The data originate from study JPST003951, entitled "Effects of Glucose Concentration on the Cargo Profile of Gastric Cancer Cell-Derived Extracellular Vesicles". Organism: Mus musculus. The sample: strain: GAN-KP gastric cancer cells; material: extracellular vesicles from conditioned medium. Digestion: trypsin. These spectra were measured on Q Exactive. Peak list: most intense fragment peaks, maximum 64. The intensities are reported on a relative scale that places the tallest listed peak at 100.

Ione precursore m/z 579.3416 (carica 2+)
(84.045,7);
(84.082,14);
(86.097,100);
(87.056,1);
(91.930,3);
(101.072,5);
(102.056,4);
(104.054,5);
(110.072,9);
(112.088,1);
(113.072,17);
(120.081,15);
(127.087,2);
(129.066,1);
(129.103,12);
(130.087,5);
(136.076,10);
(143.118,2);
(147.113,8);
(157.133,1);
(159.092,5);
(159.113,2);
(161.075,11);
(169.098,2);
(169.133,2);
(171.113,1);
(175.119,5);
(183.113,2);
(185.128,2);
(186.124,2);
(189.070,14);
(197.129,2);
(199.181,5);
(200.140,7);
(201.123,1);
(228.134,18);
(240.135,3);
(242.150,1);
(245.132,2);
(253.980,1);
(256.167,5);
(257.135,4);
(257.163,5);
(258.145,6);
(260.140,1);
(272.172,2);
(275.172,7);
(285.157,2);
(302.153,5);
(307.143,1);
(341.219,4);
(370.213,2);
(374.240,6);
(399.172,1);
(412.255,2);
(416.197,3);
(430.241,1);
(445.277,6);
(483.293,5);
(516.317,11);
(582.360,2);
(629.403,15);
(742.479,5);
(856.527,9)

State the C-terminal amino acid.
Lysine, i.e. K.

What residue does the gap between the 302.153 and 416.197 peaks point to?
Measured gap 114.044 versus residue mass 114.043: a match to asparagine (N).

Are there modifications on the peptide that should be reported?
No modifications to list.

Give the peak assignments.
y1 +K 147.113 | y2 +Q 275.172 | y3 +V 374.240 | y4 +A 445.277 | y5 +A 516.317 | y6 +I 629.403 | y7 +I 742.479 | y8 +N 856.527 | b2 +GM 189.070 | b3 +I 302.153 | b4 +N 416.197 | y1-H2O 129.103 | y1-NH3 130.087 | y2-H2O 257.163 | y2-NH3 258.145 | b4-NH3 399.172 | a2 161.075 | int AV-CO 143.118 | int IA-CO 157.133 | int AV 171.113 | int IA 185.128 | int IN-CO 200.140 | int IN 228.134 | int AAV 242.150 | int MI 245.132 | int IAA 256.167 | int INI 341.219 | int NIIA 412.255 | imm. Q-NH3 84.045 | imm. K-NH3 84.082 | imm. L/I 86.097 | imm. N 87.056 | imm. Q 101.072 | imm. M 104.054

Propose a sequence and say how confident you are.
GMINIIAAVQK
Conf.: near certain